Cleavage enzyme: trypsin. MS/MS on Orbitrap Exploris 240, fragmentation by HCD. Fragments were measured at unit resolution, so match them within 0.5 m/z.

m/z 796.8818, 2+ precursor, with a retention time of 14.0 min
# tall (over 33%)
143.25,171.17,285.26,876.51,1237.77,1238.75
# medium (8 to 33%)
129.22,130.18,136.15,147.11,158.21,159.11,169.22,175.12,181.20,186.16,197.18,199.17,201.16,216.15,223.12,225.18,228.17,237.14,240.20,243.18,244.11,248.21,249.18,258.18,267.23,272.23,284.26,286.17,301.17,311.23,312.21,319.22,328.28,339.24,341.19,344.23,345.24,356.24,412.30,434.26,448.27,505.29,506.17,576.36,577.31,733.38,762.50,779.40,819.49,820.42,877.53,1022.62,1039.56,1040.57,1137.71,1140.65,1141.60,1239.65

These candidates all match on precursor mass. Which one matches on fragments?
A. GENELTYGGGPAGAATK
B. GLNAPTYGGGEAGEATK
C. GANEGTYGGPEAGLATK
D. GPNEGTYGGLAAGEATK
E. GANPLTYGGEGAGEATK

Candidate B, GLNAPTYGGGEAGEATK.

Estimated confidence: 0.99
Interpreted peaks: 129.22 is y1-H2O, 136.15 is immonium Y, 143.25 is a2, 147.11 is y1, 171.17 is b2, 248.21 is y2, 267.23 is b3-H2O, 285.26 is b3, 319.22 is y3, 328.28 is a4, 339.24 is b4-NH3, 356.24 is b4, 448.27 is y4, 505.29 is y5, 506.17 is y5+i, 576.36 is y6, 577.31 is y6+i, 762.50 is y8, 819.49 is y9, 820.42 is y9+i, 876.51 is y10, 877.53 is y10+i, 1039.56 is y11, 1040.57 is y11+i, 1140.65 is y12, 1237.77 is y13, 1238.75 is y13+i